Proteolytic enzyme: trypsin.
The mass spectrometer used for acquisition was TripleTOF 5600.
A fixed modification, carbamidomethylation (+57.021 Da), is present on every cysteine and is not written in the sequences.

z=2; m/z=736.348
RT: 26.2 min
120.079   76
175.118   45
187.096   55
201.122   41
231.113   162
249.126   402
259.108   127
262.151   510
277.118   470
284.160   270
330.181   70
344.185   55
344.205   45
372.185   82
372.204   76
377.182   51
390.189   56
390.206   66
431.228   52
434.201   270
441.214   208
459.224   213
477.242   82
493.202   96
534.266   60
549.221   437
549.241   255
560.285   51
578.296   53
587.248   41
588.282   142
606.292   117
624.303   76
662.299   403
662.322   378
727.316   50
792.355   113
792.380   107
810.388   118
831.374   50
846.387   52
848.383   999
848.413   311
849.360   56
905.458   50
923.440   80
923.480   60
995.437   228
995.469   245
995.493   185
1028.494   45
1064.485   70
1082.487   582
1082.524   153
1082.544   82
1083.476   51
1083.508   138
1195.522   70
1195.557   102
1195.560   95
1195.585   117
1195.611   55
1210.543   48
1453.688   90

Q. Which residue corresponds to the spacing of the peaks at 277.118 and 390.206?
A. Gap: 113.088 | Match: leucine or isoleucine (L/I) | Residue mass: 113.084

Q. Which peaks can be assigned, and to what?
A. 175.118 [y1+ +R], 262.151 [y2+ +S], 377.182 [y3+ +D], 434.201 [y4+ +G], 549.221 [y5+ +D], 662.299 [y6+ +L], 848.383 [y7+ +W], 995.469 [y8+ +F], 1082.487 [y9+ +S], 1195.585 [y10+ +L], 277.118 [b2+ +EF], 390.206 [b3+ +L], 477.242 [b4+ +S], 624.303 [b5+ +F], 810.388 [b6+ +W], 923.480 [b7+ +L], 1210.543 [b10+ +DGD], 831.374 [y7-NH3+], 1064.485 [y9-H2O+], 259.108 [b2-H2O+], 372.185 [b3-H2O+], 459.224 [b4-H2O+], 606.292 [b5-H2O+], 792.380 [b6-H2O+], 905.458 [b7-H2O+], 249.126 [a2+], 201.122 [int. LS], 120.079 [immonium F]

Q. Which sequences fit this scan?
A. EFLSFWLDGDSR
P(correct): 99%
Also possible: n/a